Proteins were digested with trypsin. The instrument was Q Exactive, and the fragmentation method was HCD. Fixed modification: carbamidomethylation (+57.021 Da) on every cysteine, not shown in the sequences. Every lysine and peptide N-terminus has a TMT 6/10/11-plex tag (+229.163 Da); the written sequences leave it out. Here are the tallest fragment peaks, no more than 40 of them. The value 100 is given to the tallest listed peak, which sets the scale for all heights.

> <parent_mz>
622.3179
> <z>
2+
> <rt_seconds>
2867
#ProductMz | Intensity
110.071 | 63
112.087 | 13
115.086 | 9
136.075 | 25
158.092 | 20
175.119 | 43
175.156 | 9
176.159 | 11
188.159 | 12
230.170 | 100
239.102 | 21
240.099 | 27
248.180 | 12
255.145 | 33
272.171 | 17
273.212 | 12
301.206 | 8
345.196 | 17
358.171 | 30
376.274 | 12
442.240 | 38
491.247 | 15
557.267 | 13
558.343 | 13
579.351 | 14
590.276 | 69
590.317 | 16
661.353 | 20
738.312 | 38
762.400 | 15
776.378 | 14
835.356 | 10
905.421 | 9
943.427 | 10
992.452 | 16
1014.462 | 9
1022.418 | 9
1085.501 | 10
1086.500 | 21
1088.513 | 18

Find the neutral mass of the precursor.
1242.621 Da, found by subtracting 1.00728 from the m/z and multiplying the difference by 2.

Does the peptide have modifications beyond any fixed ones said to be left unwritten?
Nope.

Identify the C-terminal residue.
Arginine (R)

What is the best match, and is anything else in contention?
AGMTATYGSR
P(correct): 99%

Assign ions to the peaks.
112.087 = imm. R-NH3; 136.075 = imm. Y; 158.092 = y1-NH3; 175.119 = y1; 230.170 = whole tag; 273.212 = a1; 301.206 = b1; 590.317 = b4; 661.353 = b5; 762.400 = b6; 943.427 = y9